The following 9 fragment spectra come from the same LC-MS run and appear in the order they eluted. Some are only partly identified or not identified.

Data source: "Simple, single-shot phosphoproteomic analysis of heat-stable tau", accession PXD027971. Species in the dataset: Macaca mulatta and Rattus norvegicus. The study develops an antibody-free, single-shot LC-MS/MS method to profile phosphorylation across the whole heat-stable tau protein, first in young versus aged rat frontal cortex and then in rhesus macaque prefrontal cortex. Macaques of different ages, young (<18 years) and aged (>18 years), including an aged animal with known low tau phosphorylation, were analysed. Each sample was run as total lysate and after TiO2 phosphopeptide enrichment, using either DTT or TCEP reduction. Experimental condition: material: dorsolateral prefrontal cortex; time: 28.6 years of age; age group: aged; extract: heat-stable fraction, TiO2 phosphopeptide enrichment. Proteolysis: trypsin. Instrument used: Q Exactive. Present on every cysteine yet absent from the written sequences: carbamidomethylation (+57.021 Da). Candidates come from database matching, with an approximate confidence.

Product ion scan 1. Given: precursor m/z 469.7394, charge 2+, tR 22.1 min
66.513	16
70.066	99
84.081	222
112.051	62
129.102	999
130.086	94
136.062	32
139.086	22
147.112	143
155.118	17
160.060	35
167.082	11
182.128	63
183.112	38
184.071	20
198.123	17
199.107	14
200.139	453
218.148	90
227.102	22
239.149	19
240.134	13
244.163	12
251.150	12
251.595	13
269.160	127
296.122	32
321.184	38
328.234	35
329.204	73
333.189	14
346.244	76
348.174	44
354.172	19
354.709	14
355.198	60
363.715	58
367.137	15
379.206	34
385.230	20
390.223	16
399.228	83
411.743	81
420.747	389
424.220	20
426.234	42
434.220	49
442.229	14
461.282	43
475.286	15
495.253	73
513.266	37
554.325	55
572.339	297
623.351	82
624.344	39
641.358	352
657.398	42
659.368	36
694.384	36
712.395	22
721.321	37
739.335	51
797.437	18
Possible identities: {"AKS(ph)PEKAK": 0.99}
Chemical formula: C37H68N11O15P
Share of listed intensity explained: 80%
Bond coverage: 7 of 7
Neutral mass: 937.464 Da
Ion assignments: 129.102 [y1-H2O]; 200.139 [b2]; 420.747 [precursor-H3PO4^2]; 641.358 [y6-H3PO4]; 572.339 [y5]; 84.081 [Imm-K-NH3]; 147.112 [y1]; 269.160 [b3-H3PO4]; 70.066 [Imm-P]; 130.086 [y1-NH3]; 218.148 [y2]; 623.351 [b6-H3PO4]; 346.244 [y3]; 495.253 [b5-H3PO4]; 182.128 [b2-H2O]; 355.198 [internal PEK]; 554.325 [y5-H2O]; 739.335 [y6]; 434.220 [y7^2]; 426.234 [internal PEKA]; 183.112 [b2-NH3]; 321.184 [y6-H3PO4^2]; 721.321 [b6]; 694.384 [b7-H3PO4]; 328.234 [y3-H2O]; 227.102 [internal PE]; 385.230 [y7-H3PO4^2]; 367.137 [b3]; 475.286 [y4]; 199.107 [internal PE-CO]

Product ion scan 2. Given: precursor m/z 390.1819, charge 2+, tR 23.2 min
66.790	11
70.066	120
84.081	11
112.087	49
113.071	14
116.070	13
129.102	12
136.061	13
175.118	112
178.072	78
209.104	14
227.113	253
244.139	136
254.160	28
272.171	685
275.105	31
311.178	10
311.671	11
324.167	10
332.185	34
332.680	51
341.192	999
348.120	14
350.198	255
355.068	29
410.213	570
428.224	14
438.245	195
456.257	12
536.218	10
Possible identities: {"SRSCGGR": 0.90}
Chemical formula: C27H50N14O11S
Share of listed intensity explained: 15%
Bond coverage: 2 of 6
Protein's organism: Rattus norvegicus
Neutral mass: 778.349 Da
Ion assignments: 227.113 [b2-NH3]; 244.139 [b2]; 175.118 [y1]; 112.087 [Imm-R-NH3]; 536.218 [y5]

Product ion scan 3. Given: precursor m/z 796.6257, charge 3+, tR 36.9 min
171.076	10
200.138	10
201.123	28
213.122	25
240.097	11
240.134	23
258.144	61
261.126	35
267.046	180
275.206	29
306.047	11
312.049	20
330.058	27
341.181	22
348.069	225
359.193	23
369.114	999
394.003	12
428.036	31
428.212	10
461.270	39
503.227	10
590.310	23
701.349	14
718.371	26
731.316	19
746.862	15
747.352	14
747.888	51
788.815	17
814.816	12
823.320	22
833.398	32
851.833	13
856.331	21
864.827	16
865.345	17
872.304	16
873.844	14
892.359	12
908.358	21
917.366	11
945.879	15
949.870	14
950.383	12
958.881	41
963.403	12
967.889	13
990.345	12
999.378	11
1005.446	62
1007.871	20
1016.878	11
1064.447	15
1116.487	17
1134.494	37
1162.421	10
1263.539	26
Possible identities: {"TGVTSTS(ph)DS(ph)EEEGDDQEGEKK": 0.70, "TGVTS(ph)TSDS(ph)EEEGDDQEGEKK": 0.15, "TGVTST(ph)SDS(ph)EEEGDDQEGEKK": 0.05}
The doubt is over which residue is modified.
Neutral mass: 2386.855 Da
Ion assignments, assuming the first: 1005.446 [y9]; 258.144 [b3]; 461.270 [y4]; 1134.494 [y10]; 833.398 [y7]; 275.206 [y2]; 1263.539 [y11]; 718.371 [y6]; 590.310 [y5]; 240.134 [b3-H2O]; 359.193 [b4]; 341.181 [b4-H2O]; 731.316 [b8-H3PO4]; 1116.487 [y10-H2O]; 788.815 [y14-H3PO4^2]; 701.349 [y6-NH3]; 1016.878 [y18-H3PO4^2]; 503.227 [y9^2]; 428.212 [b5-H2O]

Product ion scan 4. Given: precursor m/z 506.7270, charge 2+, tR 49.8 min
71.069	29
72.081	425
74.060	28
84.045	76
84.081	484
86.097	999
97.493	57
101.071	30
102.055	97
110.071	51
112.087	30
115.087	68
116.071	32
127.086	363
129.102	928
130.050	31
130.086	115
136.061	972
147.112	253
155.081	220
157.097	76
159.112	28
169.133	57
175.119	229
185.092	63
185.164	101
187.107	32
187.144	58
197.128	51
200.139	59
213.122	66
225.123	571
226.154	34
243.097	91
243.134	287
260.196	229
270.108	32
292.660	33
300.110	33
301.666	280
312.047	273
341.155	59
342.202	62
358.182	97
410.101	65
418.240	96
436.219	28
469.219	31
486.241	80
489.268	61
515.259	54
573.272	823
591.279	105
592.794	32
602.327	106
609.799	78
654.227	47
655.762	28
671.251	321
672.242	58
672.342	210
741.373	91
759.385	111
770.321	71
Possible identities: {"(ac)-SLVSQNS(ph)R": 0.98}
Chemical formula: C37H66N13O18P
Share of listed intensity explained: 43%
Bond coverage: 4 of 7
Neutral mass: 1011.439 Da
Ion assignments: 86.097 [Imm-L/I]; 573.272 [y5-H3PO4]; 225.123 [b2-H2O]; 72.081 [Imm-V]; 671.251 [y5]; 243.134 [b2]; 175.119 [y1]; 672.342 [y6-H3PO4]; 358.182 [y3-H3PO4]; 102.055 [a1]; 486.241 [y4-H3PO4]; 84.045 [Imm-Q-NH3]; 770.321 [y6]; 342.202 [b3]; 654.227 [y5-NH3]; 187.107 [internal VS]; 130.050 [b1]; 112.087 [Imm-R-NH3]; 101.071 [Imm-Q]; 159.112 [internal VS-CO]

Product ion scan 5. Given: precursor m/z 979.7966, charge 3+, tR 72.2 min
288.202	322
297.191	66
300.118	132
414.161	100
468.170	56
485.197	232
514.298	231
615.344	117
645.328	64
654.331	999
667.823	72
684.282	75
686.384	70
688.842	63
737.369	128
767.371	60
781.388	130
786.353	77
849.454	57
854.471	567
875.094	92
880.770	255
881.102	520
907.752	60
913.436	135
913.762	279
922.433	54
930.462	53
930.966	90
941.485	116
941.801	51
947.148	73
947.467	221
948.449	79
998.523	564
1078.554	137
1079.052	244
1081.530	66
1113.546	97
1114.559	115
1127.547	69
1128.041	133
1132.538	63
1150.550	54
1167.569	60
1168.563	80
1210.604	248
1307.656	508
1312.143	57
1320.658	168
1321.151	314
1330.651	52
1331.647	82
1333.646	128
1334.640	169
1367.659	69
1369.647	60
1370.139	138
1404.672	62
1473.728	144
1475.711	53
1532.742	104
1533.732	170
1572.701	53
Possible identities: {"AQPSDNAPAKGNKSPS(ph)PPDGSPAATPEIR": 0.98}
Chemical formula: C120H194N37O47P
Share of listed intensity explained: 66%
Bond coverage: 12 of 28
Neutral mass: 2936.368 Da
Ion assignments: 654.331 [y13^2]; 854.471 [y8]; 998.523 [y10]; 1307.656 [y13]; 288.202 [y2]; 1321.151 [y27-H3PO4^2 isotope]; 1210.604 [y12]; 1079.052 [y22-H3PO4^2 isotope]; 485.197 [internal PSDNA]; 514.298 [y4]; 1533.732 [b16-H3PO4 isotope]; 1320.658 [y27-H3PO4^2]; 1473.728 [y15-H3PO4]; 1370.139 [y27^2 isotope]; 1078.554 [y22-H3PO4^2]; 1128.041 [y22^2 isotope]; 300.118 [internal PSD]; 737.369 [y15-H3PO4^2]; 615.344 [y5]; 1114.559 [y11 isotope]; 1532.742 [b16-H3PO4]; 414.161 [internal PSDN]; 1113.546 [y11]; 930.966 [y19-H3PO4^2 isotope]; 786.353 [y15^2]; 686.384 [y6]; 1127.547 [y22^2]; 297.191 [internal PAK]; 645.328 [y13-H2O^2]; 688.842 [y14-H3PO4^2]; 1369.647 [y27^2]; 930.462 [y19-H3PO4^2]

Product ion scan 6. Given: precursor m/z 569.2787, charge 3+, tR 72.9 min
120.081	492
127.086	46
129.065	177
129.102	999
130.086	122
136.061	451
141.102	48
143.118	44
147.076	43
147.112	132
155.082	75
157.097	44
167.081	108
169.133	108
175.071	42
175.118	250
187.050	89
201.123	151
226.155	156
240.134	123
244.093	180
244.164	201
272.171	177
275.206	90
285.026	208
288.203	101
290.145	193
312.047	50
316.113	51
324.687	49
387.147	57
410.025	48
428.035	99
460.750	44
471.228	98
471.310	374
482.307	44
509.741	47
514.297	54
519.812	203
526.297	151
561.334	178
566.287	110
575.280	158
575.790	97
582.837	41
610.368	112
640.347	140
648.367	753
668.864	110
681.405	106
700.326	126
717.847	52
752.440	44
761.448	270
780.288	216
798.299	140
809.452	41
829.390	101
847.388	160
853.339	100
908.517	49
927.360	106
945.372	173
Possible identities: {"KQSS(ph)EGTFLSSAQKK": 0.50, "KQS(ph)SEGTFLSSAQKK": 0.35}
The doubt is over which residue is modified.
Protein's organism: Macaca mulatta
Neutral mass: 1704.814 Da
Ion assignments, assuming the first: 129.102 [y1-H2O]; 648.367 [y6]; 120.081 [b2-H2O^2]; 761.448 [y7]; 780.288 [b7-H2O]; 561.334 [y5]; 945.372 [b8]; 847.388 [b8-H3PO4]; 798.299 [b7]; 147.112 [y1]; 700.326 [b7-H3PO4]; 240.134 [b2-NH3]; 130.086 [y1-NH3]; 927.360 [b8-H2O]; 275.206 [y2]; 324.687 [y6^2]; 908.517 [y8]

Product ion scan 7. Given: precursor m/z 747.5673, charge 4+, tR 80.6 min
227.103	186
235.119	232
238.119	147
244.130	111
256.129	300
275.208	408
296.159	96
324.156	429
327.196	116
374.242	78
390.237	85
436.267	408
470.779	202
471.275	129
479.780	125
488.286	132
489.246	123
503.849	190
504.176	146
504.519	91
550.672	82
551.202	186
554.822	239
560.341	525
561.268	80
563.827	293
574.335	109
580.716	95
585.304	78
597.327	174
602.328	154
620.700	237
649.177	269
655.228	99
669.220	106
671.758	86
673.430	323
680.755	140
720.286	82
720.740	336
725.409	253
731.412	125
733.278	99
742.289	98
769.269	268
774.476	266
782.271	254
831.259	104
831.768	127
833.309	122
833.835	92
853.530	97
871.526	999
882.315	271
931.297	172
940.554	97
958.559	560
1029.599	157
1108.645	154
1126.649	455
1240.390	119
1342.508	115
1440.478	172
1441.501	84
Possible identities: {"AEPHS(ph)EDDSHDAS(ph)PPEPASPTIGLDKK": 0.50, "AEPHSEDDS(ph)HDAS(ph)PPEPASPTIGLDKK": 0.30, "AEPHS(ph)EDDS(ph)HDASPPEPASPTIGLDKK": 0.10}
The doubt is over which residue is modified.
Protein's organism: Macaca mulatta
Neutral mass: 2986.240 Da
Ion assignments, assuming the first: 871.526 [y8]; 958.559 [y9]; 560.341 [y5]; 1126.649 [y11]; 324.156 [internal PPE]; 436.267 [y8^2]; 275.208 [y2]; 720.740 [b13-H3PO4^2]; 673.430 [y6]; 256.129 [internal PAS]; 563.827 [y11^2]; 882.315 [b16-H3PO4^2]; 769.269 [b14-H3PO4^2]; 774.476 [y7]; 725.409 [y14^2]; 554.822 [y11-H2O^2]; 235.119 [internal PH]; 470.779 [y9-H2O^2]; 227.103 [internal EP]; 597.327 [internal PTIGLD]; 931.297 [b16^2]; 1440.478 [b13-H3PO4]; 1029.599 [y10]; 1108.645 [y11-H2O]; 238.119 [internal PAS-H2O]; 471.275 [y9-NH3^2]; 479.780 [y9^2]; 244.130 [internal DK]; 853.530 [y8-H2O]; 940.554 [y9-H2O]; 390.237 [y3]

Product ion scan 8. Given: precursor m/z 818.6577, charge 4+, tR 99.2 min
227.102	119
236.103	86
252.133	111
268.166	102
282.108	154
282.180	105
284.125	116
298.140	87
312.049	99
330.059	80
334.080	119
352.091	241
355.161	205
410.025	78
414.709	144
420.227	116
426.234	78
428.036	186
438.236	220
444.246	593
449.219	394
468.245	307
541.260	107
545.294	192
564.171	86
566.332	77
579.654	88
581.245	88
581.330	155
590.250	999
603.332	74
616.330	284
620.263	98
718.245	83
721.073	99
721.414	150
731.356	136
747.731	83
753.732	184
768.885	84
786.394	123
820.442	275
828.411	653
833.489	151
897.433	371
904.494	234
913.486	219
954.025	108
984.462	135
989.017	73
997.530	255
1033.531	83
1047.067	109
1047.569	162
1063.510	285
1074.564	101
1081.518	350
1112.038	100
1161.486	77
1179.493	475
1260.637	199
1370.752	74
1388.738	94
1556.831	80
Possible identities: {"ADPALLNNHSNLKPAPTAPAVPSS(ph)PDATPEAK": 0.98}
Chemical formula: C139H224N39O50P
Share of listed intensity explained: 70%
Bond coverage: 15 of 31
Protein's organism: Macaca mulatta
Neutral mass: 3270.602 Da
Ion assignments: 590.250 [y11^2]; 828.411 [y8]; 444.246 [y4]; 1179.493 [y11]; 449.219 [y9-H3PO4^2]; 897.433 [y9-H3PO4]; 1081.518 [y11-H3PO4]; 468.245 [b5]; 616.330 [y6]; 997.530 [b20^2]; 352.091 [internal PSS(ph)]; 438.236 [internal PAPTA]; 913.486 [b18^2]; 355.161 [b4]; 1260.637 [b12]; 545.294 [y5]; 1047.569 [b21^2 isotope]; 581.330 [b6]; 414.709 [y8^2]; 731.356 [y7]; 984.462 [y10-H3PO4]; 227.102 [internal PE]; 334.080 [internal PSS(ph)-H2O]; 284.125 [b3]; 1047.067 [b21^2]; 541.260 [y11-H3PO4^2]; 282.180 [internal PAL]; 268.166 [internal PAV]; 1388.738 [b13]; 581.245 [y11-H2O^2]; 298.140 [internal PEA]; 564.171 [internal PSS(ph)PD]; 1556.831 [b15]; 426.234 [y4-H2O]; 1161.486 [y11-H2O]; 989.017 [b20-NH3^2]

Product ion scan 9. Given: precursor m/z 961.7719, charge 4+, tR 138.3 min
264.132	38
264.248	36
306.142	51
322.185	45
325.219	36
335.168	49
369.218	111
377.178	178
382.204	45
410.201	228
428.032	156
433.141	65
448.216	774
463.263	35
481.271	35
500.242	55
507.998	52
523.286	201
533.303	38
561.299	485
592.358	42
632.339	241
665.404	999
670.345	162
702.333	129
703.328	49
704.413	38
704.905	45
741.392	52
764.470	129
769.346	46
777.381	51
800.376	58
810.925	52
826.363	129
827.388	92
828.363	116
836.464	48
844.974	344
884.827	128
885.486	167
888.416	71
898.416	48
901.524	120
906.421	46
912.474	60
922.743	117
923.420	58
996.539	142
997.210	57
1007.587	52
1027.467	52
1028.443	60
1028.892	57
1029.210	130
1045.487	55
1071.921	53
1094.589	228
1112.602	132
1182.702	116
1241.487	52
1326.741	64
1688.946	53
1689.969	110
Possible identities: {"(pyro)-QPPAALAKPPGTPPSLGTS(ph)PVKPPSPGAPALHVPAKPPR": 0.65, "(pyro)-QPPAALAKPPGTPPS(ph)LGTSPVKPPSPGAPALHVPAKPPR": 0.10, "(pyro)-QPPAALAKPPGTPPSLGT(ph)SPVKPPSPGAPALHVPAKPPR": 0.05, "(pyro)-QPPAALAKPPGT(ph)PPSLGTSPVKPPSPGAPALHVPAKPPR": 0.05}
The doubt is over which residue is modified.
Protein's organism: Macaca mulatta
Neutral mass: 3843.058 Da
Ion assignments, assuming the first: 665.404 [y6]; 448.216 [b5]; 561.299 [b6]; 844.974 [y17^2]; 632.339 [b7]; 1094.589 [b12-H2O]; 410.201 [internal PSPGA]; 377.178 [b4]; 885.486 [y36^4]; 996.539 [y30^3]; 1112.602 [b12]; 764.470 [y7]; 901.524 [y8]; 1182.702 [y11]; 369.218 [y3]; 1028.892 [y31^3]; 1688.946 [y17]; 306.142 [b3]; 836.464 [y17-NH3^2]; 322.185 [internal ALH]; 533.303 [a6]; 704.413 [y14^2]; 325.219 [internal PVK]